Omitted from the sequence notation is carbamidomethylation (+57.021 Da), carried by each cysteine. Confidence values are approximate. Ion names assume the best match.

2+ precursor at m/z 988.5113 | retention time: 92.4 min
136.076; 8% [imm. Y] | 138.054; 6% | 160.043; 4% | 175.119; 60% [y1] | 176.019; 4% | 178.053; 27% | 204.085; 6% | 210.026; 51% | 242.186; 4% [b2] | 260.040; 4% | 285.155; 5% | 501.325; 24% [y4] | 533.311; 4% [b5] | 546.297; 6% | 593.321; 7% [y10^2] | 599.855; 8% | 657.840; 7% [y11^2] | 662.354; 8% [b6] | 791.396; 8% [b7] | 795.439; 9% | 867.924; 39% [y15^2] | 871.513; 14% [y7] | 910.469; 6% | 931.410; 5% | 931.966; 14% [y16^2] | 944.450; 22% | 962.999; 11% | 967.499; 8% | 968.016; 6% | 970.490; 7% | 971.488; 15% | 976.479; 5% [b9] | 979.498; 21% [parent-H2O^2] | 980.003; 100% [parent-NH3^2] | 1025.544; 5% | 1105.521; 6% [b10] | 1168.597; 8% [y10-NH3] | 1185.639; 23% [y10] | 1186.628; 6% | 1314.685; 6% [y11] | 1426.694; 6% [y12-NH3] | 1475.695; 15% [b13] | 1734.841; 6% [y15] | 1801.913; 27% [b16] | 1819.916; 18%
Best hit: LKGAYEEGQEQLEAVRR, 99%
Calculated mass: 1975.0123 Da
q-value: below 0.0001
Neutral mass: 1975.008 Da
Residues whose order the peaks leave open: G3-Y5, G8-Q9, Q11-E13, A14-R16

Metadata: Species sampled: Drosophila melanogaster. Conditions of this sample: material: whole larvae lysate; extract: anti-Myc immunoprecipitation. For digestion, trypsin was used. MS used: Q Exactive.